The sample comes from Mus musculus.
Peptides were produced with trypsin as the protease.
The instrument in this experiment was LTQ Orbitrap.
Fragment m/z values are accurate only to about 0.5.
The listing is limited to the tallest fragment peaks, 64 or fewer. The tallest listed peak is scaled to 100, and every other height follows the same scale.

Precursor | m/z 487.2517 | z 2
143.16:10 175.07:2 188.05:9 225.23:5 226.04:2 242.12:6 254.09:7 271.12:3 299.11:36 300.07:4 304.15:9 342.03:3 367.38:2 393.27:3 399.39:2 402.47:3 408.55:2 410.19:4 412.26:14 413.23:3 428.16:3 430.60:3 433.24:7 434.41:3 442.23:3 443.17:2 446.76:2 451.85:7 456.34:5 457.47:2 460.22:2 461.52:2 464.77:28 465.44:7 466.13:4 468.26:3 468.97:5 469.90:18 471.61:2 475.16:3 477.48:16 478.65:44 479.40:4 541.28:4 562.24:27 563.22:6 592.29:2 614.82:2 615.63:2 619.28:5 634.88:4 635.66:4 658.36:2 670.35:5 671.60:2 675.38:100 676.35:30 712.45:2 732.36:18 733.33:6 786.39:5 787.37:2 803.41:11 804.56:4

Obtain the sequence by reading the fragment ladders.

The precursor ion (m/z 487.2517, charge 2+) has a neutral mass of 972.489 Da.

y fragments, read from the C-terminus, starting with one water and one proton (19.018):
y2 304.15: +285.13 = a gap that may be E + R, or V + W (this step gives no order)
y3 433.24: +129.09 = E
y4 562.24: +129.00 = E
y5 675.38: +113.14 = L/I
y6 803.41: +128.03 = K/Q
Step from the final y ion to the whole peptide (MH+): 170.09 = L/I with the terminal +57.02

b-ion series, N-terminus onward, starting at 1.007 (a proton):
b ion 299.11: +298.10 = a gap, left open
b ion 412.26: +113.15 = L/I
b ion 541.28: +129.02 = E
b ion 670.35: +129.07 = E
MH+ minus water minus the last b ion: 285.14 = a gap that may be E + R, or V + W (this step gives no order)

Sequence with mass gaps: [Carbamidomethyl]-L(K/Q)LEE[285.13]. L = Leu or Ile.

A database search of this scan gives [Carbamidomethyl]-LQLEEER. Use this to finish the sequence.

The gap of 285.13 is ER, calculated 285.144.
The whole peptide comes to 972.488 Da, against 972.489 measured.

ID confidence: fairly high, 90%
Assignments:
143.16,a1
271.12,a2
299.11,b2
304.15,y2
412.26,b3
413.23,b3 iso1
433.24,y3
478.65,precursor-18^2
541.28,b4
562.24,y4
563.22,y4 iso1
670.35,b5
675.38,y5
676.35,y5 iso1
786.39,y6-17
787.37,y6-17 iso1
803.41,y6
804.56,y6 iso1